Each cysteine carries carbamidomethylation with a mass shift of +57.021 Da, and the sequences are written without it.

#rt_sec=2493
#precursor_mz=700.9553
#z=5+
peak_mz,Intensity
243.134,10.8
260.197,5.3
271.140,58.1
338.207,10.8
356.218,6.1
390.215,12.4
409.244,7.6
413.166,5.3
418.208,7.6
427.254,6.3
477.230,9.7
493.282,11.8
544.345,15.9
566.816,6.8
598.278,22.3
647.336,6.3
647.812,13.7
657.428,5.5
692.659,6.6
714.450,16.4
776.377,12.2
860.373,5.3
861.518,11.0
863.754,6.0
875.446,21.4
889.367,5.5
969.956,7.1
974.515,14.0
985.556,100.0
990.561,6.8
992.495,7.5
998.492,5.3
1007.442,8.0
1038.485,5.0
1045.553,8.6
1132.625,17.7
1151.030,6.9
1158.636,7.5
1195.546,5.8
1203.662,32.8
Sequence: VHYHGTTIDGNVFDSSVERGEPIEFGLGQVIK
Estimated probability: 0.90
Modifications: none; Formula: C156H238N42O50; Intensity explained: 32%; Cleavages seen: 9 of 31; Protein match: Peptidyl-prolyl cis-trans isomerase (fkpA, B6ERX2); Protein positions: 77-108; Taxon: Aliivibrio salmonicida; Observed mass: 3499.740 Da; Residues whose order the peaks leave open: V1-N11, F13-E21, P22-I23, G28-V30, I31-K32
Interpreted peaks: y2 (260.197), y5 (544.345), y6 (657.428), y7 (714.450), y8 (861.518), y9 (990.561), b11 (1195.546), b11^2 (598.278), b12^2 (647.812), b21^2 (1151.030), GNV internal (271.140), GNVF internal (418.208)

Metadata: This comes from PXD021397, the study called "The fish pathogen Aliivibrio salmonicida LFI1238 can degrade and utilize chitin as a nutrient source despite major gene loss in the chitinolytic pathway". Material from Aliivibrio salmonicida LFI1238 was analysed. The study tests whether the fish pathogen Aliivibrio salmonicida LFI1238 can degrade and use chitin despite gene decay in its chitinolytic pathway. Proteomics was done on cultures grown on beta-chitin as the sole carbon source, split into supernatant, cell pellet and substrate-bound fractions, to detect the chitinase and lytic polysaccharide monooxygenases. Sample details: strain: LFI1238; medium: minimal medium with 1% beta-chitin as sole carbon source; time: mid-exponential phase. The proteins had been digested by trypsin. Fragmentation was carried out by HCD, with Q Exactive as the instrument.